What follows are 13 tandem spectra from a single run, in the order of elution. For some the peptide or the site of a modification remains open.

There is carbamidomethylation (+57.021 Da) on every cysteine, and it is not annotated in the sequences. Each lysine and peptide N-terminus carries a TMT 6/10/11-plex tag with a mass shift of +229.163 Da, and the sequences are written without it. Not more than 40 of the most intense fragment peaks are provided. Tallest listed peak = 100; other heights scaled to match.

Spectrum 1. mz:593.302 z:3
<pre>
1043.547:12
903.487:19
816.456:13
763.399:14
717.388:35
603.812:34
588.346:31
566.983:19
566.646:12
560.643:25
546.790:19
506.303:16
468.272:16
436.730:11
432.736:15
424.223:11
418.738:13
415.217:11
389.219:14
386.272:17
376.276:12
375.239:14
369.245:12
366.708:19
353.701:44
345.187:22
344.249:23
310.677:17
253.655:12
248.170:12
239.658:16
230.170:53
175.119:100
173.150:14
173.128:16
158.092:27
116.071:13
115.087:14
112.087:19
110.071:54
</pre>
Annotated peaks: 175.119 y1 +R, 588.346 y5, 717.388 y6 +E, 816.456 y7 +V, 903.487 y8 +S, 386.272 b1 +R, 158.092 y1-NH3, 1043.547 y10-H3PO4, 506.303 b2-NH3, 253.655 b2-NH3^2, 310.677 b3-NH3^2, 353.701 b4-H3PO4^2, 389.219 b5-H3PO4^2, 432.736 b6-H3PO4^2, 546.790 b8-H3PO4^2, 603.812 b9-H3PO4^2, 560.643 parent-H3PO4^3, 110.071 Imm-H, 112.087 Imm-R-NH3, 230.170 cleaved tag
Top candidate: RHNS(+79.97)ASVENVSLR [high]
Elemental formula: C67[13C]4H122N24[15N]O26P
Monoisotopic mass: 1776.8835 Da
Organism: Homo sapiens

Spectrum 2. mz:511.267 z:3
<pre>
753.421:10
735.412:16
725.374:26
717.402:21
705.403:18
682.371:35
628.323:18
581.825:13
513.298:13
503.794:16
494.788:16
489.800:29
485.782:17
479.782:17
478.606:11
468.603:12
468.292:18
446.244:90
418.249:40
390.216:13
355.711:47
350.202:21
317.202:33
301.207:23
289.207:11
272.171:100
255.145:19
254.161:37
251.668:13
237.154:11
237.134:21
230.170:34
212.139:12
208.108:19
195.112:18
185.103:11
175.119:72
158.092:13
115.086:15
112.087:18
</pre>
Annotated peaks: 175.119 y1 +R, 272.171 y2 +P, 317.202 b1 +S, 446.244 b2 +E, 350.202 b4^2 +PR, 503.794 b7^2 +PPI, 158.092 y1-NH3, 254.161 y2-H2O, 255.145 y2-NH3, 735.412 y7-H3PO4, 682.371 b4-NH3, 390.216 b5-NH3^2, 494.788 b7-H2O^2, 581.825 b9-H3PO4^2, 289.207 a1, 418.249 a2, 478.606 parent-H3PO4^3, 195.112 internal-PP, 112.087 Imm-R-NH3, 230.170 cleaved tag
Top candidate: SEPRPPISS(+79.97)PR [fairly high]
Elemental formula: C60[13C]4H108N18[15N]O22P
Monoisotopic mass: 1530.7758 Da
Organism: Homo sapiens

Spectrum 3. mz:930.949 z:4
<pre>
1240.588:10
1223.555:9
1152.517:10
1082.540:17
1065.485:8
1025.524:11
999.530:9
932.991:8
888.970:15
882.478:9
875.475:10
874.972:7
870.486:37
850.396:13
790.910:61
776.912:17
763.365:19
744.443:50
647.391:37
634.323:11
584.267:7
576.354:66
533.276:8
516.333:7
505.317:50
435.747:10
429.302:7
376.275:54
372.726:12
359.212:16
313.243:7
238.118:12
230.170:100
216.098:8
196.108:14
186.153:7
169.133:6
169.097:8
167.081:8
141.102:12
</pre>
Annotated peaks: 376.275 y1 +K, 505.317 y2 +E, 576.354 y3 +A, 647.391 y4 +A, 744.443 y5 +P, 372.726 y5^2, 359.212 b1 +E, 533.276 b3 +SS, 634.323 b4 +T, 763.365 b5 +E, 850.396 b6 +S, 1065.485 b8 +SQ, 1152.517 b9 +S, 1223.555 b10 +A, 790.910 b11^2 +K, 888.970 b13^2 +PV, 1082.540 b17^2, 870.486 y7-H3PO4, 435.747 y7-H3PO4^2, 999.530 y8-H3PO4, 141.102 internal-PA-CO, 169.097 internal-PA, 216.098 internal-SQ, 429.302 internal-AK, 516.333 internal-SAK, 584.267 internal-PVSGQD, 230.170 cleaved tag
Top candidate: ESSTESSQSAKPVSGQDTSGNTEGS(+79.97)PAAEK [high]
Elemental formula: C140[13C]12H250N38[15N]3O64P
Monoisotopic mass: 3719.7620 Da
Organism: Homo sapiens

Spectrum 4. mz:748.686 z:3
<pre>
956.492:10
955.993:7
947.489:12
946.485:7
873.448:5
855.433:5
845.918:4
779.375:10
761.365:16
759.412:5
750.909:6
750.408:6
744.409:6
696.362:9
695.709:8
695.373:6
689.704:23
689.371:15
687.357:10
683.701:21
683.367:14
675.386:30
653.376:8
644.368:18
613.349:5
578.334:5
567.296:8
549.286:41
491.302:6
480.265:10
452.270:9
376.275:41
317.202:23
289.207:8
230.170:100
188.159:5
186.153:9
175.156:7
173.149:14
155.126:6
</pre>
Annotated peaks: 376.275 y1 +K, 491.302 y2 +D, 578.334 y3 +S, 675.386 y4 +P, 317.202 b1 +S, 480.265 b2 +Y, 744.409 y5-H3PO4, 873.448 y6-H3PO4, 644.368 y8-H3PO4^2, 750.408 y10-H3PO4^2, 549.286 b3-H3PO4, 761.365 b5-H3PO4, 289.207 a1, 452.270 a2, 230.170 cleaved tag, 750.909 y10-H3PO4^2+i
Top candidate: SYS(+79.97)PDGKES(+79.97)PSDK [high]
Elemental formula: C82[13C]12H151N18[15N]3O37P2
Monoisotopic mass: 2243.0369 Da
Organism: Homo sapiens

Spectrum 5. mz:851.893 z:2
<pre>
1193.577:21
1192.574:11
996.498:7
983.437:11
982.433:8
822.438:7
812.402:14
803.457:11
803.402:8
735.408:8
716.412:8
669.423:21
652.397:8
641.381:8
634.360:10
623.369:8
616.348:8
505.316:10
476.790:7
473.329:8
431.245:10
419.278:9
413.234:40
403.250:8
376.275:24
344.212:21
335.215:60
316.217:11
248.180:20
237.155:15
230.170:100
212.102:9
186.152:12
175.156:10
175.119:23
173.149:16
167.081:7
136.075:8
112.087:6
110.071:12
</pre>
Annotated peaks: 175.119 y1 +R, 982.433 y8, 1192.574 y10 +PL, 344.212 b1 +N, 413.234 b2-H3PO4, 623.369 b4-H3PO4, 316.217 a1, 112.087 Imm-R-NH3, 136.075 Imm-Y, 230.170 cleaved tag
Top candidate: NS(+79.97)PLPNCTYATR [medium]; alternatively NSPLPNCTYAT(+79.97)R [very low]
Organism: Homo sapiens

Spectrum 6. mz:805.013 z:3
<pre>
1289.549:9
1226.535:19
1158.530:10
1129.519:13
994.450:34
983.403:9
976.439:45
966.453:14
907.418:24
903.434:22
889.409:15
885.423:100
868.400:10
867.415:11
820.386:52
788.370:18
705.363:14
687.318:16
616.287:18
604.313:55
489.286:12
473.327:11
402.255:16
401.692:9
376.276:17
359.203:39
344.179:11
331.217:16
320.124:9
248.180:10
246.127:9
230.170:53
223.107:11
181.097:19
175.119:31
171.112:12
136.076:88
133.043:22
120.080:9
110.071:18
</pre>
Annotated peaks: 175.119 y1 +R, 359.203 y3 +PS, 983.403 y9, 331.217 b1 +T, 402.255 b2 +A, 489.286 b3 +S, 604.313 b4 +D, 705.363 b5 +T, 820.386 b6 +D, 907.418 b7 +S, 994.450 b8 +S, 616.287 y6-H3PO4, 687.318 y7-H3PO4, 788.370 y8-H3PO4, 885.423 y9-H3PO4, 1158.530 y11-H3PO4, 889.409 b7-H2O, 976.439 b8-H2O, 966.453 a8, 133.043 Imm-C(cam), 136.076 Imm-Y, 230.170 cleaved tag
Top candidate: TASDTDSSYCIPTAGMS(+79.97)PSR [high]
Elemental formula: C92[13C]4H155N25[15N]O40PS2
Monoisotopic mass: 2412.0177 Da
Organism: Homo sapiens

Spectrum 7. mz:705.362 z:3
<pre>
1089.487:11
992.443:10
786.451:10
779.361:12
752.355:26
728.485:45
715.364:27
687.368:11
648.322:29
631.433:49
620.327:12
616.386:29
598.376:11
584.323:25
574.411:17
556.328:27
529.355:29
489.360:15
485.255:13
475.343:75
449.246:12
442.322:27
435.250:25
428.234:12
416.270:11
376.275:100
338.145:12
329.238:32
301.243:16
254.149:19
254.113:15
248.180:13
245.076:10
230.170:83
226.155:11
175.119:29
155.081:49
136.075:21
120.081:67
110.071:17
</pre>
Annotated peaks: 376.275 y1 +K, 475.343 y2 +V, 574.411 y3 +V, 631.433 y4 +G, 728.485 y5 +P, 329.238 b1 +V, 442.322 b2 +L, 529.355 b3 +S, 616.386 b4 +S, 598.376 b4-H2O, 786.451 b6-H3PO4, 301.243 a1, 155.081 internal-PG, 245.076 internal-ED, 254.149 internal-PGV, 230.170 cleaved tag
Top candidate: VLSSTS(+79.97)EEDEPGVVK [low]; alternatively VLSST(+79.97)SEEDEPGVVK [low]
Organism: Homo sapiens

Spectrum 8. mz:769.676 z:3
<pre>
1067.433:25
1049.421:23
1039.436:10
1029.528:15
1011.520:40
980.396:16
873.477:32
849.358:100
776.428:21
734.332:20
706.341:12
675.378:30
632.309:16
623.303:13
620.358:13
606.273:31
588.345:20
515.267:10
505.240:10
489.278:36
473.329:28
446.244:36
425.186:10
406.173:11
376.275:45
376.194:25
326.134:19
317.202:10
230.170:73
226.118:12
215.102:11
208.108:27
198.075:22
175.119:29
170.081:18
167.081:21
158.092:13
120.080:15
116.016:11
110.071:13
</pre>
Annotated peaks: 175.119 y1 +R, 376.194 y4 +GGS, 489.278 y5 +L, 588.345 y6 +V, 675.378 y7 +S, 776.428 y8 +T, 873.477 y9 +P, 317.202 b1 +S, 446.244 b2 +E, 606.273 b3 +C, 734.332 b4 +Q, 849.358 b5 +D, 980.396 b6 +M, 1067.433 b7 +S, 158.092 y1-NH3, 1029.528 y11-H3PO4, 515.267 y11-H3PO4^2, 1049.421 b7-H2O, 706.341 a4, 1039.436 a7, 230.170 cleaved tag
Top candidate: SECQDMSLSS(+79.97)PTSVLGGSR [fairly high]; alternatively SECQDMSLS(+79.97)SPTSVLGGSR [very low]
Elemental formula: C86[13C]4H153N25[15N]O38PS2
Monoisotopic mass: 2306.0123 Da
Organism: Homo sapiens

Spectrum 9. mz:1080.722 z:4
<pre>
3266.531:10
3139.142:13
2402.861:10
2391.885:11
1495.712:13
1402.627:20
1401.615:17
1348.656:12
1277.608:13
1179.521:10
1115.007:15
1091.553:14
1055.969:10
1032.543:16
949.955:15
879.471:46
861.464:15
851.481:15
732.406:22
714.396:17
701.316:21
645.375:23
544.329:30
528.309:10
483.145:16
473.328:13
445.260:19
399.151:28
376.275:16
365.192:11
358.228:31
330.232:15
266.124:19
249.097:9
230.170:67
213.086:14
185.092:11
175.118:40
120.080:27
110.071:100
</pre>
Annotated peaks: 175.118 y1 +R, 358.228 b1 +Q, 445.260 b2 +S, 544.329 b3 +V, 645.375 b4 +T, 732.406 b5 +S, 879.471 b6 +F, 1091.553 b8 +PD, 1277.608 b10 +AD, 1348.656 b11 +A, 1495.712 b12 +F, 714.396 b5-H2O, 861.464 b6-H2O, 330.232 a1, 851.481 a6, 185.092 internal-PD-CO, 213.086 internal-PD, 266.124 internal-HQ, 365.192 internal-HQV, 399.151 internal-PDAD, 483.145 internal-HDDD, 110.071 Imm-H, 120.080 Imm-F, 230.170 cleaved tag
Top candidate: QSVTSFPDADAFHHQVHDDDLLS(+79.97)SS(+79.97)EEECKDR [very low]; alternatively QSVTSFPDADAFHHQVHDDDLLS(+79.97)S(+79.97)SEEECKDR [very low]; alternatively QSVTSFPDADAFHHQVHDDDLLSS(+79.97)S(+79.97)EEECKDR [very low]
Organism: Homo sapiens

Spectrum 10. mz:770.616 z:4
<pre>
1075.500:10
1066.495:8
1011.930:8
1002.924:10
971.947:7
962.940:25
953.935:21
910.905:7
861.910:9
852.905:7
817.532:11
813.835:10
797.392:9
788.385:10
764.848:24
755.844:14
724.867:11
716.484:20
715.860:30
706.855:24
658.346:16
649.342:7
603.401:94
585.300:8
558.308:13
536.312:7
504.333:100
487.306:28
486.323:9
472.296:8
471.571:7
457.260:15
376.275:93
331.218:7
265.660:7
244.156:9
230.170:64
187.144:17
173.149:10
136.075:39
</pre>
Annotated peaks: 376.275 y1 +K, 504.333 y2 +Q, 603.401 y3 +V, 716.484 y4 +I, 817.532 y5 +T, 331.218 b1 +T, 813.835 b10^2, 486.323 y2-H2O, 487.306 y2-NH3, 244.156 y2-NH3^2, 457.260 b3-H3PO4, 558.308 b4-H3PO4, 585.300 b7-H3PO4^2, 764.848 b10-H3PO4^2, 910.905 b12-H3PO4^2, 1011.930 b14-H3PO4^2, 136.075 Imm-Y, 230.170 cleaved tag
Top candidate: TGS(+79.97)TS(+79.97)SKEDDYESDAATIVQK [low]; alternatively TGS(+79.97)TSS(+79.97)KEDDYESDAATIVQK [low]

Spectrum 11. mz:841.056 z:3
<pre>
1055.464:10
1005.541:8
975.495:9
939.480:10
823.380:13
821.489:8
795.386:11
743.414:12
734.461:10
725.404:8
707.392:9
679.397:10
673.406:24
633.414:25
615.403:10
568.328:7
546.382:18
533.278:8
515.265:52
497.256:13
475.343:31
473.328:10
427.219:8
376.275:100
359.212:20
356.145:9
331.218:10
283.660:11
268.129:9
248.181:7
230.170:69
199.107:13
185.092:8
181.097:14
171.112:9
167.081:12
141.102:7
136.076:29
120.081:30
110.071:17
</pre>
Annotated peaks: 376.275 y1 +K, 475.343 y2 +V, 546.382 y3 +A, 633.414 y4 +S, 734.461 y5 +T, 821.489 y6 +S, 359.212 b1 +E, 533.278 b3 +SS, 743.414 b5 +PL, 615.403 y4-H2O, 1005.541 y8-H3PO4, 515.265 b3-H2O, 725.404 b5-H2O, 975.495 b7-H3PO4, 1055.464 b7-H2O, 331.218 a1, 167.081 internal-SP-H2O, 171.112 internal-AV, 181.097 internal-PT-H2O, 185.092 internal-SP, 199.107 internal-PT, 120.081 Imm-F, 136.076 Imm-Y, 230.170 cleaved tag
Top candidate: ESSPLYS(+79.97)PTFS(+79.97)DSTSAVK [low]; alternatively ESS(+79.97)PLYSPTFS(+79.97)DSTSAVK [very low]; alternatively ESSPLYS(+79.97)PT(+79.97)FSDSTSAVK [very low]; alternatively ESSPLYSPT(+79.97)FS(+79.97)DSTSAVK [very low]

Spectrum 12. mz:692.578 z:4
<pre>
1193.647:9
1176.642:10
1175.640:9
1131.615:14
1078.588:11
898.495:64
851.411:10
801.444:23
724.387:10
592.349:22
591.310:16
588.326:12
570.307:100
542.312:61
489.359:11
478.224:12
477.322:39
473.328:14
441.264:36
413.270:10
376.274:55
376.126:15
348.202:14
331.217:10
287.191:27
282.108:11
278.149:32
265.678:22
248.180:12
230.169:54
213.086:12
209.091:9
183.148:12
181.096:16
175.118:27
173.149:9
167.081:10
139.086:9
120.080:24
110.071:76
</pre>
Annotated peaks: 175.118 y1 +R, 478.224 y4 +STD, 591.310 y5 +L, 801.444 y7 +PI, 898.495 y8 +P, 287.191 b1 +G, 441.264 b3 +PG, 570.307 b4 +E, 1078.588 y10-H3PO4, 1175.640 y11-H3PO4, 588.326 y11-H3PO4^2, 851.411 b7-H3PO4, 413.270 a3, 542.312 a4, 213.086 internal-PD, 348.202 internal-PLH, 376.126 internal-PPT(+79.97), 110.071 Imm-H, 230.169 cleaved tag, 1176.642 y11-H3PO4+i
Top candidate: GPGEPDS(+79.97)PTPLHPPT(+79.97)PPILSTDR [low]; alternatively GPGEPDS(+79.97)PT(+79.97)PLHPPTPPILSTDR [very low]; alternatively GPGEPDSPT(+79.97)PLHPPT(+79.97)PPILSTDR [very low]
Organism: Homo sapiens

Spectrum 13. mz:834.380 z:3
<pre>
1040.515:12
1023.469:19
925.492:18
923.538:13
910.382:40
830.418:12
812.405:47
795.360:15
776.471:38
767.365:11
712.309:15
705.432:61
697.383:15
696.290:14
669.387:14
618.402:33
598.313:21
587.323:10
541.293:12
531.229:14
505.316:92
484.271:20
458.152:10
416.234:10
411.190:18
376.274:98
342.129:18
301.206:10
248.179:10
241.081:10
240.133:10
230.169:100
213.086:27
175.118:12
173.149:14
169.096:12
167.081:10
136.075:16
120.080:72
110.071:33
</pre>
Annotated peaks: 376.274 y1 +K, 505.316 y2 +E, 618.402 y3 +I, 705.432 y4 +S, 776.471 y5 +A, 923.538 y6 +F, 301.206 b1 +A, 696.290 b5, 795.360 b6 +V, 910.382 b7 +D, 1023.469 b8 +L, 484.271 b3-H3PO4, 541.293 b4-H3PO4, 598.313 b5-H3PO4, 697.383 b6-H3PO4, 812.405 b7-H3PO4, 925.492 b8-H3PO4, 1040.515 b9-H3PO4, 767.365 a6, 120.080 Imm-F, 230.169 cleaved tag
Top candidate: ANS(+79.97)GGVDLDSS(+79.97)GEFASIEK [low]; alternatively ANS(+79.97)GGVDLDS(+79.97)SGEFASIEK [low]
Organism: Homo sapiens

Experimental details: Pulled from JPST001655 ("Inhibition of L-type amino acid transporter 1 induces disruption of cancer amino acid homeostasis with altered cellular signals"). Species: Homo sapiens. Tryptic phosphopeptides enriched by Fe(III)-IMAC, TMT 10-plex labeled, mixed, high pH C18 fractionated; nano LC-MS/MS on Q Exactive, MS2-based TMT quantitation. Conditions of this sample: material: biliary tract cancer cells; strain: KKU-100; time: 15 min; extract: Fe(III)-IMAC phosphopeptide enrichment. The protein sample was treated with trypsin for digestion. The peptides were measured on Q Exactive.